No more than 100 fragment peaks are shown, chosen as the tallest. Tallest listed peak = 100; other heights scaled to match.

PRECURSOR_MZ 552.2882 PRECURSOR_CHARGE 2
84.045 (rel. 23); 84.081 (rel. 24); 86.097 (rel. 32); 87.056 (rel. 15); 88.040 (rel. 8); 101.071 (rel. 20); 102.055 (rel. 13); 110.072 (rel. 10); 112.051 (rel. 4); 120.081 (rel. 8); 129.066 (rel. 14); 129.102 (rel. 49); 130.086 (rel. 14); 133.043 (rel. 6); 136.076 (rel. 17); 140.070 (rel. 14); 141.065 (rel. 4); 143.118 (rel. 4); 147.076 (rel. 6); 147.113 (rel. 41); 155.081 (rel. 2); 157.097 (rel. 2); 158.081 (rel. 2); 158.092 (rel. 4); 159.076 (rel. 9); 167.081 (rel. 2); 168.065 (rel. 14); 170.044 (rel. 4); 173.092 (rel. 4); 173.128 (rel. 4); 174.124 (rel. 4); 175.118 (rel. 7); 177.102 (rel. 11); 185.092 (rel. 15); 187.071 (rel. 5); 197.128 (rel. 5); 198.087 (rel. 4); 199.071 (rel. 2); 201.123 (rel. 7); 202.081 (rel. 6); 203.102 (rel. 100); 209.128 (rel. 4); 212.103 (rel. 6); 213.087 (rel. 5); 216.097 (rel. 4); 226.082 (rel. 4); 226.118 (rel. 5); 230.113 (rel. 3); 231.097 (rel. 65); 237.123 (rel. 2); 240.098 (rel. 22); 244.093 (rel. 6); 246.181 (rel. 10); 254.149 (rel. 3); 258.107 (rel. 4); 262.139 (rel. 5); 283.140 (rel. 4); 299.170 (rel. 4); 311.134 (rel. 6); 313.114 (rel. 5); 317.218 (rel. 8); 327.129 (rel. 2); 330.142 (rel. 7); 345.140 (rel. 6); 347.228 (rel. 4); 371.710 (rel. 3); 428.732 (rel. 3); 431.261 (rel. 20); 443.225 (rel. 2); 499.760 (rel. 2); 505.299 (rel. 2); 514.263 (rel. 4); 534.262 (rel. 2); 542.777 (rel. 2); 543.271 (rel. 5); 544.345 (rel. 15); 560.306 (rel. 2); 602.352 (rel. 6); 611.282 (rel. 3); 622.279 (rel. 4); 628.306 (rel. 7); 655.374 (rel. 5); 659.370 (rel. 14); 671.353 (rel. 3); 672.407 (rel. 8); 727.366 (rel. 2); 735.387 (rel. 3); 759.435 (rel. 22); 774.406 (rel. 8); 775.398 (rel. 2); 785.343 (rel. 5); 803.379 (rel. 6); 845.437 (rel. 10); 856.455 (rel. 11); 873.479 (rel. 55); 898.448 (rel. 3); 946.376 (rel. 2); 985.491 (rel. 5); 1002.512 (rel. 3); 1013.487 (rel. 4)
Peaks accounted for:
- 203.10: a2
- 231.10: b2
- 873.48: y8
- 129.10: y1-H2O
- 147.11: y1
- 86.10: immonium L/I
- 84.08: immonium K-NH3
- 84.05: immonium E-H2O
- 759.44: y7
- 101.07: immonium Q
- 431.26: y4
- 544.35: y5
- 87.06: immonium N
- 130.09: y1-NH3
- 102.06: immonium E
- 856.46: y8-NH3
- 246.18: y2
- 672.41: y6
- 317.22: y3
- 330.14: internal NSQ
- 202.08: internal NS
- 244.09: internal EN
- 345.14: b3
- 655.37: y6-NH3
- 213.09: b2-H2O
- 985.49: y9-NH3
- 216.10: internal SQ
- 226.08: internal EN-H2O
- 299.17: internal LNA
- 198.09: internal SQ-H2O
- 1002.51: y9
- 428.73: y8-NH3^2+
- 371.71: y7-NH3^2+
- 327.13: b3-H2O
- 443.23: internal NSQL
Possible peptides:
1. TENSQLNAVK - 0.99
Mods: none; Chemical formula: C45H78N14O18; Mass error: -0.0 ppm; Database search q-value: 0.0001; Source protein: Ankyrin repeat protein 3 (GL50803_0061564, A0A644EY11); Protein's organism: Giardia intestinalis; Precursor neutral mass: 1102.562 Da

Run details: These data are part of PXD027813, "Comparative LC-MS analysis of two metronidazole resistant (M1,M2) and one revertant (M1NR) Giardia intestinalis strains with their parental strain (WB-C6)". Sample organism: Giardia lamblia ATCC 50803. Trophozoites grown to 80% confluence in TYI-S-33, PBS-washed pellets lysed in octyl glucopyranoside/6 M urea, reduced, alkylated, on-filter trypsin digest; label-free 150 min C18 reversed-phase gradient on Q Exactive Plus Orbitrap. Experimental condition: material: trophozoite cells; medium: TYI-S-33; strain: WB-C6; genotype: parental, metronidazole sensitive. Digestion: trypsin. Recorded with HCD fragmentation (instrument: Q Exactive Plus).